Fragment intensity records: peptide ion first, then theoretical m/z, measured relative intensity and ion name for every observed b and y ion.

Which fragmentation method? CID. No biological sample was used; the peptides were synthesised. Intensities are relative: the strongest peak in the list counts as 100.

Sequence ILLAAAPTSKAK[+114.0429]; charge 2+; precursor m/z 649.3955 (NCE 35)
Peak: 227.175 / 4 = b2, Peak: 261.156 / 6 = y1, Peak: 332.193 / 2 = y2,
Peak: 340.259 / 5 = b3, Peak: 373.214 / 1 = y6++, Peak: 411.297 / 5 = b4,
Peak: 460.288 / 3 = y3, Peak: 479.769 / 3 = y9++, Peak: 482.334 / 14 = b5,
Peak: 483.803 / 2 = b10++, Peak: 519.321 / 1 = b11++, Peak: 536.311 / 12 = y10++,
Peak: 547.320 / 2 = y4, Peak: 553.371 / 43 = b6, Peak: 592.854 / 19 = y11++,
Peak: 745.420 / 100 = y6, Peak: 751.471 / 1 = b8, Peak: 816.457 / 30 = y7,
Peak: 838.503 / 1 = b9, Peak: 887.495 / 18 = y8, Peak: 958.532 / 10 = y9,
Peak: 966.598 / 2 = b10, Peak: 1037.635 / 11 = b11, Peak: 1071.616 / 3 = y10

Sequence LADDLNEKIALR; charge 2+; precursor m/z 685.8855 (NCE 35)
Peak: 288.203 / 17 = y2, Peak: 300.155 / 6 = b3, Peak: 359.240 / 90 = y3,
Peak: 365.235 / 3 = y6++, Peak: 415.182 / 23 = b4, Peak: 422.256 / 4 = y7++,
Peak: 450.227 / 1 = b8++, Peak: 472.324 / 56 = y4, Peak: 478.798 / 29 = y8++,
Peak: 506.769 / 6 = b9++, Peak: 528.266 / 11 = b5, Peak: 536.311 / 95 = y9++,
Peak: 542.288 / 9 = b10++, Peak: 593.825 / 100 = y10++, Peak: 598.830 / 11 = b11++,
Peak: 600.419 / 73 = y5, Peak: 629.344 / 66 = y11++, Peak: 642.309 / 28 = b6,
Peak: 729.462 / 42 = y6, Peak: 771.352 / 18 = b7, Peak: 843.505 / 83 = y7,
Peak: 899.447 / 22 = b8, Peak: 956.589 / 37 = y8, Peak: 1012.531 / 26 = b9,
Peak: 1071.616 / 10 = y9, Peak: 1083.568 / 12 = b10, Peak: 1186.643 / 23 = y10,
Peak: 1196.652 / 20 = b11

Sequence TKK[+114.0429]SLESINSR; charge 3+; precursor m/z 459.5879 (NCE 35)
Peak: 175.119 / 4 = y1, Peak: 188.601 / 1 = y3++, Peak: 230.150 / 7 = b2,
Peak: 236.648 / 2 = b3++, Peak: 245.143 / 5 = y4++, Peak: 262.151 / 11 = y2,
Peak: 280.164 / 3 = b4++, Peak: 288.659 / 14 = y5++, Peak: 336.706 / 28 = b5++,
Peak: 353.180 / 4 = y6++, Peak: 376.194 / 86 = y3, Peak: 401.227 / 72 = b6++,
Peak: 409.722 / 7 = y7++, Peak: 444.743 / 43 = b7++, Peak: 453.238 / 100 = y8++,
Peak: 472.288 / 5 = b3, Peak: 489.278 / 29 = y4, Peak: 501.285 / 46 = b8++,
Peak: 558.306 / 7 = b9++, Peak: 559.320 / 14 = b4, Peak: 574.307 / 25 = y9++,
Peak: 576.310 / 77 = y5, Peak: 601.822 / 5 = b10++, Peak: 638.354 / 3 = y10++,
Peak: 672.404 / 15 = b5, Peak: 705.353 / 26 = y6, Peak: 801.446 / 14 = b6,
Peak: 818.437 / 1 = y7, Peak: 888.479 / 2 = b7

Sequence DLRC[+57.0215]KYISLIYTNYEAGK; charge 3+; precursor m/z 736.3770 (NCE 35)
Peak: 275.171 / 4 = y3, Peak: 385.219 / 4 = b3, Peak: 404.214 / 5 = y4,
Peak: 418.708 / 5 = b6++, Peak: 473.219 / 2 = y8++, Peak: 475.250 / 20 = b7++,
Peak: 518.766 / 9 = b8++, Peak: 545.250 / 3 = b4, Peak: 567.277 / 7 = y5,
Peak: 575.308 / 36 = b9++, Peak: 586.303 / 2 = y10++, Peak: 629.819 / 2 = y11++,
Peak: 631.850 / 43 = b10++, Peak: 673.345 / 11 = b5, Peak: 681.320 / 17 = y6,
Peak: 686.361 / 2 = y12++, Peak: 713.382 / 15 = b11++, Peak: 763.905 / 6 = b12++,
Peak: 782.368 / 38 = y7, Peak: 820.927 / 3 = b13++, Peak: 836.408 / 9 = b6,
Peak: 902.459 / 4 = b14++, Peak: 945.431 / 100 = y8, Peak: 949.492 / 14 = b7,
Peak: 966.980 / 14 = b15++, Peak: 990.006 / 1 = y16++, Peak: 1002.498 / 8 = b16++,
Peak: 1031.009 / 2 = b17++, Peak: 1036.524 / 3 = b8, Peak: 1058.515 / 36 = y9,
Peak: 1149.609 / 4 = b9, Peak: 1171.599 / 7 = y10, Peak: 1258.631 / 10 = y11,
Peak: 1262.693 / 2 = b10

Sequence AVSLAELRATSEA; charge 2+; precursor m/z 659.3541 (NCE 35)
Peak: 219.098 / 4 = y2, Peak: 258.145 / 3 = b3, Peak: 306.130 / 29 = y3,
Peak: 371.229 / 6 = b4, Peak: 407.177 / 8 = y4, Peak: 442.266 / 9 = b5,
Peak: 456.269 / 3 = b9++, Peak: 474.243 / 1 = y9++, Peak: 478.214 / 14 = y5,
Peak: 506.793 / 28 = b10++, Peak: 530.785 / 4 = y10++, Peak: 550.309 / 7 = b11++,
Peak: 571.309 / 13 = b6, Peak: 574.301 / 14 = y11++, Peak: 614.830 / 71 = b12++,
Peak: 623.836 / 19 = y12++, Peak: 634.315 / 25 = y6, Peak: 684.393 / 12 = b7,
Peak: 747.400 / 19 = y7, Peak: 840.494 / 38 = b8, Peak: 876.442 / 23 = y8,
Peak: 911.531 / 23 = b9, Peak: 947.479 / 20 = y9, Peak: 1012.579 / 100 = b10,
Peak: 1060.563 / 3 = y10, Peak: 1099.611 / 28 = b11, Peak: 1147.595 / 7 = y11

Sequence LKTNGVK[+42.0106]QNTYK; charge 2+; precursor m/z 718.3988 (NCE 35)
Peak: 242.186 / 22 = b2, Peak: 307.187 / 2 = b6++, Peak: 310.176 / 15 = y2,
Peak: 343.234 / 6 = b3, Peak: 411.224 / 9 = y3, Peak: 412.219 / 3 = y6++,
Peak: 456.269 / 2 = b8++, Peak: 457.277 / 9 = b4, Peak: 461.753 / 2 = y7++,
Peak: 490.264 / 11 = y8++, Peak: 513.291 / 6 = b9++, Peak: 514.298 / 6 = b5,
Peak: 525.267 / 15 = y4, Peak: 547.285 / 6 = y9++, Peak: 563.814 / 7 = b10++,
Peak: 597.809 / 9 = y10++, Peak: 613.367 / 30 = b6, Peak: 645.346 / 11 = b11++,
Peak: 653.325 / 52 = y5, Peak: 661.857 / 48 = y11++, Peak: 783.472 / 19 = b7,
Peak: 823.431 / 43 = y6, Peak: 911.531 / 10 = b8, Peak: 922.499 / 12 = y7,
Peak: 979.521 / 36 = y8, Peak: 1025.574 / 6 = b9, Peak: 1093.564 / 36 = y9,
Peak: 1126.621 / 17 = b10, Peak: 1194.611 / 100 = y10, Peak: 1289.685 / 31 = b11

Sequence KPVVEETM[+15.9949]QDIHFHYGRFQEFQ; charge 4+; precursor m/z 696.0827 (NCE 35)
Peak: 226.155 / 1 = b2, Peak: 294.145 / 3 = y2, Peak: 325.223 / 2 = b3,
Peak: 423.187 / 1 = y3, Peak: 424.292 / 4 = b4, Peak: 456.222 / 2 = y7++,
Peak: 465.734 / 2 = b8++, Peak: 499.234 / 1 = y11+++, Peak: 529.763 / 1 = b9++,
Peak: 536.928 / 3 = y12+++, Peak: 537.754 / 4 = y8++, Peak: 553.334 / 3 = b5,
Peak: 569.943 / 5 = b14+++, Peak: 575.271 / 2 = y13+++, Peak: 587.276 / 3 = b10++,
Peak: 606.283 / 2 = y9++, Peak: 617.957 / 3 = y14+++, Peak: 624.298 / 4 = b15+++,
Peak: 643.818 / 3 = b11++, Peak: 666.969 / 9 = y15+++, Peak: 679.817 / 4 = y10++,
Peak: 682.377 / 8 = b6, Peak: 712.348 / 2 = b12++, Peak: 744.362 / 2 = b18+++,
Peak: 748.347 / 9 = y11++, Peak: 783.425 / 4 = b7, Peak: 785.882 / 3 = b13++,
Peak: 787.048 / 14 = b19+++, Peak: 804.889 / 5 = y12++, Peak: 819.702 / 5 = y19+++,
Peak: 830.062 / 32 = b20+++, Peak: 852.725 / 11 = y20+++, Peak: 854.416 / 11 = y6,
Peak: 862.402 / 14 = y13++, Peak: 879.085 / 100 = b21+++, Peak: 885.076 / 33 = y21+++,
Peak: 911.437 / 4 = y7, Peak: 926.432 / 17 = y14++, Peak: 930.460 / 2 = b8,
Peak: 935.943 / 1 = b15++, Peak: 999.949 / 5 = y15++, Peak: 1050.473 / 2 = y16++,
Peak: 1074.500 / 3 = y8, Peak: 1116.039 / 2 = b18++, Peak: 1173.546 / 3 = b10,
Peak: 1180.068 / 1 = b19++, Peak: 1229.050 / 1 = y19++

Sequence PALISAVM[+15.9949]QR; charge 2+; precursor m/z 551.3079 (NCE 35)
Peak: 169.097 / 11 = b2, Peak: 175.119 / 1 = y1, Peak: 282.181 / 44 = b3,
Peak: 303.178 / 5 = y2, Peak: 395.265 / 28 = b4, Peak: 450.213 / 15 = y3,
Peak: 467.263 / 5 = y8++, Peak: 482.297 / 10 = b5, Peak: 620.318 / 24 = y5,
Peak: 652.403 / 8 = b7, Peak: 707.350 / 100 = y6, Peak: 799.438 / 3 = b8,
Peak: 820.435 / 35 = y7, Peak: 927.497 / 2 = b9, Peak: 933.519 / 20 = y8,
Peak: 1004.556 / 4 = y9